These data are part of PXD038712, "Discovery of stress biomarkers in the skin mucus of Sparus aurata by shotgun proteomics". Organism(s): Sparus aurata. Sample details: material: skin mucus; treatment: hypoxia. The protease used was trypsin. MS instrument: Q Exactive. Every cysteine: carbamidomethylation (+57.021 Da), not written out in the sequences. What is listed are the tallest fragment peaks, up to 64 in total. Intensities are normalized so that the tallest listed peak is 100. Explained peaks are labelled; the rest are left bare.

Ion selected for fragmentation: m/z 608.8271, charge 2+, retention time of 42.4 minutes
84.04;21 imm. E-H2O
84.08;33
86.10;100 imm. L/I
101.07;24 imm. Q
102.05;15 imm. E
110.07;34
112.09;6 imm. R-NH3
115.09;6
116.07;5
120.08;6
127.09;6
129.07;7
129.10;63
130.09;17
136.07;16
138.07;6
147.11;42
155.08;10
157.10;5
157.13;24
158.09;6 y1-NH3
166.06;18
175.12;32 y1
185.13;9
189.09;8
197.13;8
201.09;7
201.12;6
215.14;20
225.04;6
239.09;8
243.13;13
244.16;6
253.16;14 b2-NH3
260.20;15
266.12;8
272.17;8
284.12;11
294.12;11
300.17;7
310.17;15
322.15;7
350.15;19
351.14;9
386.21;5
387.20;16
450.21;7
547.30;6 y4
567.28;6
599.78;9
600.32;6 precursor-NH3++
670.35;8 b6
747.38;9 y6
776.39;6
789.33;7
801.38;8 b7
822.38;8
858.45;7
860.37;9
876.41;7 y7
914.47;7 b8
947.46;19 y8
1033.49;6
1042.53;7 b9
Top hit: LRAEAEMLQR, 99%
Mods: none
Formula: C50H89N17O16S
Theoretical neutral mass: 1215.6394 Da
Mass error: +0.2 ppm
Cleavages seen: 7 of 9
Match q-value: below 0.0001
Protein: Plectin b (LOC115567390, A0A671WSJ2)
Position in protein: 2370-2379
Neutral mass: 1215.640 Da
Residues the ladder does not order: L1-R2, A5-E6